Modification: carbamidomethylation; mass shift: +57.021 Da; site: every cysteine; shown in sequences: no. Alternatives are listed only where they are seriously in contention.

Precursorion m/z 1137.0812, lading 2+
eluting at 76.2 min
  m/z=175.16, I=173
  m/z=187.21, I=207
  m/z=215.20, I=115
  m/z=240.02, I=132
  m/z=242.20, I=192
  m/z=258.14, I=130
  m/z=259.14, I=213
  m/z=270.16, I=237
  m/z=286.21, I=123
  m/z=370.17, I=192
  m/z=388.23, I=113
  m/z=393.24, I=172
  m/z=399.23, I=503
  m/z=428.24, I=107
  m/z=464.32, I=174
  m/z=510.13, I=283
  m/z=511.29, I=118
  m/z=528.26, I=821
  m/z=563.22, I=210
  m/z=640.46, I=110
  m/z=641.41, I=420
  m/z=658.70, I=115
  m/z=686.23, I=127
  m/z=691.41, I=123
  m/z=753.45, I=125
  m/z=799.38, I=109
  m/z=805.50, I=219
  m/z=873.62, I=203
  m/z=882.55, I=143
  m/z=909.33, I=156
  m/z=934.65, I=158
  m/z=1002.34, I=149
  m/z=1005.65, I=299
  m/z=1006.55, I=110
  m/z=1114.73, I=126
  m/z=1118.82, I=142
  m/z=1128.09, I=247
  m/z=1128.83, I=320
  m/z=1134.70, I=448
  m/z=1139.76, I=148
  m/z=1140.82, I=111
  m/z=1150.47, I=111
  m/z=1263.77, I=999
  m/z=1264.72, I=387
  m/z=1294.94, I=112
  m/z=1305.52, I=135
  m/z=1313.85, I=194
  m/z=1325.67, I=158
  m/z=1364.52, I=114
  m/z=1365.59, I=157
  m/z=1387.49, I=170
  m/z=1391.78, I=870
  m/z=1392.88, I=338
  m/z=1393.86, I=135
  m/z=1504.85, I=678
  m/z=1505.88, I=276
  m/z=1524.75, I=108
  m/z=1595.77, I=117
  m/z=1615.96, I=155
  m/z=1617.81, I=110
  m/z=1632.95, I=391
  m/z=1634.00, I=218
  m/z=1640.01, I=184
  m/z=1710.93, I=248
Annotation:
  175.16 y1 +R
  393.24 y3 +AF
  464.32 y4 +A
  691.41 y6 +NL
  805.50 y7 +N
  934.65 y8 +E
  1005.65 y9 +A
  1134.70 y10 +E
  1263.77 y11 +E
  1391.78 y12 +K
  1504.85 y13 +L
  1632.95 y14 +Q
  873.62 y15++ +I
  270.16 b2 +[Formyl]-LQ
  399.23 b3 +E
  528.26 b4 +E
  641.41 b5 +I
  882.55 b7 +QL
  1139.76 b9 +KE
  1615.96 y14-NH3
  242.20 a2
  1128.09 precursor-H2O++
  1006.55 y9 M+1
  1140.82 b9 M+1
  1264.72 y11 M+1
  1392.88 y12 M+1
  1505.88 y13 M+1
  1634.00 y14 M+1
Ranking:
1. [Formyl]-LQEEIQLKEEAENNLAAFR: probable, 85%
Formula: C98H157N27O35
Theoretical neutral mass: 2272.1335 Da
Protein: Desmin (DES, P17661)
Position in protein: 194-212
Taxon: Homo sapiens

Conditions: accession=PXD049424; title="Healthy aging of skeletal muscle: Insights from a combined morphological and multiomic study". Species sampled: Homo sapiens. Sample details: material: skeletal muscle biopsy; clinical group: healthy (no neuromuscular disorder); extract: whole tissue protein lysate, tryptic digest. The digesting enzyme was trypsin. Instrument: Orbitrap Fusion Lumos, HCD. Fragments were measured at unit resolution, so match them within 0.5 m/z.